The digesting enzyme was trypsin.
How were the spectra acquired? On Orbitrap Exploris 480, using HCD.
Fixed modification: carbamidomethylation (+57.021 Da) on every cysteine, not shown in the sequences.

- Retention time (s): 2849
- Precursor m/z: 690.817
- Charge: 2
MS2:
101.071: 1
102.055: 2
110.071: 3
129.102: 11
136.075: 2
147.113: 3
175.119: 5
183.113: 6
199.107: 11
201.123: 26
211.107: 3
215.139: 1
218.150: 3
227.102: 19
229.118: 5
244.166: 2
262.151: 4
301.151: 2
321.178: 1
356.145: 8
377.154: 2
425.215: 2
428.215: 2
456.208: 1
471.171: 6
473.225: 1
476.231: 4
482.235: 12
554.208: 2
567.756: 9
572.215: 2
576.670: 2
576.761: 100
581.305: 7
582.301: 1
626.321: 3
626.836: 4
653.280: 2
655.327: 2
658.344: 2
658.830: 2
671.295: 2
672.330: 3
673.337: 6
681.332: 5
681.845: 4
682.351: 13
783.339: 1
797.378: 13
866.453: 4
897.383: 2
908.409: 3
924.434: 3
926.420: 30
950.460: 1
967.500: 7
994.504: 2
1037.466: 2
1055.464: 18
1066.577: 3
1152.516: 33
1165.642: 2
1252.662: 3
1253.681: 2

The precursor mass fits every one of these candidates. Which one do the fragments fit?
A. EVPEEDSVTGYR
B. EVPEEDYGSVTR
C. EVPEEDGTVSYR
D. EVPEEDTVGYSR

D, peptide EVPEEDTVGYSR. How many b and y ions does each candidate match? 8 for A, 8 for B, 9 for C and 12 for D.

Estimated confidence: 99%
Peak labels:
102.055: a1
136.075: Y immonium
175.119: y1
199.107: int(PE-CO)
201.123: a2
211.107: b2-H2O
227.102: int(PE)
229.118: b2
262.151: y2
356.145: int(PEE)
425.215: y3
471.171: int(PEED)
482.235: y4
567.756: y10-H2O^2+
572.215: int(PEEDT)
576.761: y10^2+
581.305: y5
682.351: y6
797.378: y7
908.409: y8-H2O
926.420: y8
1055.464: y9
1152.516: y10
Probable second peptide in the scan: KSVVTGVEMFRK/2 at m/z 690.89, with y1 147.113, y7 866.453, y8 967.500, y9 1066.577, y10 1165.642, y11 1252.662